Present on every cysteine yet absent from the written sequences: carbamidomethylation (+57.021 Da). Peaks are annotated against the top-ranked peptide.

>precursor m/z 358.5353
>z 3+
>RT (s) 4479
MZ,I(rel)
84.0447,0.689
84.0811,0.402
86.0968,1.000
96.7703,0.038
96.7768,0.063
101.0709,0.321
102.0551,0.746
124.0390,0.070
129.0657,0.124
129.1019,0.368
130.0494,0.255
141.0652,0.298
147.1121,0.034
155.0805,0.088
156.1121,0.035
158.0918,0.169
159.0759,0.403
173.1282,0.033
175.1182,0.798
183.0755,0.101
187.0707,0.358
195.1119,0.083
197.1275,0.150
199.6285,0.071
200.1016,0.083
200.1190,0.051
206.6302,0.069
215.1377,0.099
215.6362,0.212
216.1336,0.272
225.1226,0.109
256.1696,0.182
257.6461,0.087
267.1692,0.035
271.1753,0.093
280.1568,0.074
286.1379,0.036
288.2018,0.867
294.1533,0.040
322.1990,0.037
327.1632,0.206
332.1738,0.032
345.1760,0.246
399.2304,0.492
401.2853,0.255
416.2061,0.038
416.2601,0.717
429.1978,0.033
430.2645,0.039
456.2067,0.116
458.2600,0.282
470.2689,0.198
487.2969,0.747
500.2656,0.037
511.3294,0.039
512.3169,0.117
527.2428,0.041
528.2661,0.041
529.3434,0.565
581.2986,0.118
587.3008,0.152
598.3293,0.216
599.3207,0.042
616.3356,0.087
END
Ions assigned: 175.1182 -> y1 +R; 288.2018 -> y2 +L; 416.2601 -> y3 +Q; 487.2969 -> y4 +A; 286.1379 -> b3 +VAD; 587.3008 -> b6 +IST; 158.0918 -> y1-NH3; 271.1753 -> y2-NH3; 200.1190 -> y3-NH3++; 470.2689 -> y4-NH3; 84.0447 -> Q-NH3 immonium; 86.0968 -> L/I immonium; 101.0709 -> Q immonium
Best match: VADISTAQLR 0.95
Calculated monoisotopic mass: 1072.5877 Da | Intensity explained: 42% | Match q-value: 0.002 | Measured neutral mass: 1072.584 Da | Specificity: one end was not made by the enzyme

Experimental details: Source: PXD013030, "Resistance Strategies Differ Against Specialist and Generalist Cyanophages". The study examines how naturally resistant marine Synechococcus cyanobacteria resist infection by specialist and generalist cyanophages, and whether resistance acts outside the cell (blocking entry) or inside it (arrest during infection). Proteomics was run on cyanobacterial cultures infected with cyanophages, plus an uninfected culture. Sample conditions: organism: Synechococcus; treatment: cyanophage infection. The sample was digested using trypsin. The instrument was Q Exactive, and the fragmentation method was HCD.